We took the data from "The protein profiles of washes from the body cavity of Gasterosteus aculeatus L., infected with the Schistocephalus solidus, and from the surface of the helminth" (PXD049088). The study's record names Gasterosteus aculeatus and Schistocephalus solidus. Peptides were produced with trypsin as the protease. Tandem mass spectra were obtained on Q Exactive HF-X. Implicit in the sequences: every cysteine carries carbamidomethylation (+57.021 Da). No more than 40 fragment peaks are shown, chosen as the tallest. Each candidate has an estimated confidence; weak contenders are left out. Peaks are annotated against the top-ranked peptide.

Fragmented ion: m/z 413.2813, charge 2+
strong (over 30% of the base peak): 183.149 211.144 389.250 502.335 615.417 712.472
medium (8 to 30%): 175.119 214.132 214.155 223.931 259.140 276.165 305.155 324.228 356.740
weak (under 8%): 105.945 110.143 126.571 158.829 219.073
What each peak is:
y(1) 175.119
a(2) 183.149
b(2) 211.144
y(2)-NH3 259.140
y(2) 276.165
b(3) 324.228
y(6)++ 356.740
y(3) 389.250
y(4) 502.335
y(5) 615.417
y(6) 712.472
Proposed peptide: LPLILTR (50%) or LPLIITR (50%)
These differ only by I and L, which have the same mass.
Observed mass: 824.548 Da